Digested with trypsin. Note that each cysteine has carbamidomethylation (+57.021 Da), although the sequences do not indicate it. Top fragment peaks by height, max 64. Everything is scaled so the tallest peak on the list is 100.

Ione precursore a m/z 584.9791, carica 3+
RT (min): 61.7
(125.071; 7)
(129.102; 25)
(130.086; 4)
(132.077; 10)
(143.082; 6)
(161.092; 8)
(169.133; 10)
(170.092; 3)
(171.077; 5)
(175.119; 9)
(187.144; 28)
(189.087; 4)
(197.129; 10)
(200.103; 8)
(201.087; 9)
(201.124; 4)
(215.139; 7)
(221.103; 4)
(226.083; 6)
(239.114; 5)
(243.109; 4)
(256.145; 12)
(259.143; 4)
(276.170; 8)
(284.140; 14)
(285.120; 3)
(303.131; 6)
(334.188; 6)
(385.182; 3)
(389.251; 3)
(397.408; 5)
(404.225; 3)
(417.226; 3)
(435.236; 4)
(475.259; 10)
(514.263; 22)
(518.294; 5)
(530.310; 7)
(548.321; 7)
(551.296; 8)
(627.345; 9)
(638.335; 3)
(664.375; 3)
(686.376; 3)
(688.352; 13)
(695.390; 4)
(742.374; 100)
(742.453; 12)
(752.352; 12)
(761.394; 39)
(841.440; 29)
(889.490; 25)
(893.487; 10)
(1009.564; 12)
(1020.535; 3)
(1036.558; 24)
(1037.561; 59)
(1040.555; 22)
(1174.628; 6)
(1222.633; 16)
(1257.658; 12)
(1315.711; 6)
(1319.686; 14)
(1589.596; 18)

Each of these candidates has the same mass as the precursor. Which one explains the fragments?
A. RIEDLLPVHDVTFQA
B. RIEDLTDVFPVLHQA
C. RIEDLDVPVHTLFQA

C

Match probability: 99%
Interpreted peaks: y2-H2O 200.103; y2-NH3 201.087; PVH internal 334.188; PVHT internal 435.236; b4 514.263; PVHTL internal 548.321; b5 627.345; b11^2 638.335; b12-NH3^2 686.376; PVHTLF internal 695.390; b6 742.374; b7 841.440; a9 1009.564; b9-NH3 1020.535; b9 1037.561; b10 1174.628; y11-NH3 1222.633; b11-H2O 1257.658